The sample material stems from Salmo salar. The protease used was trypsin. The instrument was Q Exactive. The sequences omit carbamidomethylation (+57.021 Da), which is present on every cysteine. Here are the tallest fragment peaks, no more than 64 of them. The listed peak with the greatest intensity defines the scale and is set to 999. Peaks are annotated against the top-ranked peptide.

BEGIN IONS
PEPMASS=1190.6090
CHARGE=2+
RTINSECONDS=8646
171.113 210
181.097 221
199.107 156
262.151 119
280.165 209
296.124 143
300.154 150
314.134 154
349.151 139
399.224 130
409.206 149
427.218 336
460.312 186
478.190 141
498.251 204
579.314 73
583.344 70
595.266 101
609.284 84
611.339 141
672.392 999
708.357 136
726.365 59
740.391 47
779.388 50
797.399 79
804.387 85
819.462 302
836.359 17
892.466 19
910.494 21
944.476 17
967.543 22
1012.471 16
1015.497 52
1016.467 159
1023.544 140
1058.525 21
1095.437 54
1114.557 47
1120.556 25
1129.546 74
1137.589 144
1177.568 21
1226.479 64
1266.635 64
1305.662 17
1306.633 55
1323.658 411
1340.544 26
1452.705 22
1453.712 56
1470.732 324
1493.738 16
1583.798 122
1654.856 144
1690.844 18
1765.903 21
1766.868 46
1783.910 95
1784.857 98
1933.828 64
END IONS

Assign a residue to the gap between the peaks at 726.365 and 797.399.
For a gap of 71.034, the match is alanine (A), with residue mass 71.037.

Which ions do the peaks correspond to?
mz,ion
460.312,y4
672.392,y6
819.462,y7
1023.544,y9
1137.589,y10
1266.635,y11
1323.658,y12
1470.732,y13
1583.798,y14
1654.856,y15
1783.910,y16
892.466,y16 2+
171.113,b2
300.154,b3
498.251,b5
726.365,b7
797.399,b8
910.494,b9
1114.557,b11
1120.556,y10-NH3
1305.662,y12-H2O
1306.633,y12-NH3
1452.705,y13-H2O
1453.712,y13-NH3
1765.903,y16-H2O
1766.868,y16-NH3
579.314,b6-H2O
708.357,b7-H2O
779.388,b8-H2O
1690.844,b16-H2O
181.097,internal PT-H2O
199.107,internal PT
296.124,internal PDT-H2O
314.134,internal PDT
427.218,internal EPTV
611.339,internal PTVEAL

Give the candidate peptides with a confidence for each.
GLEPTVEALFGENGFFPDTVLK
How sure: 99%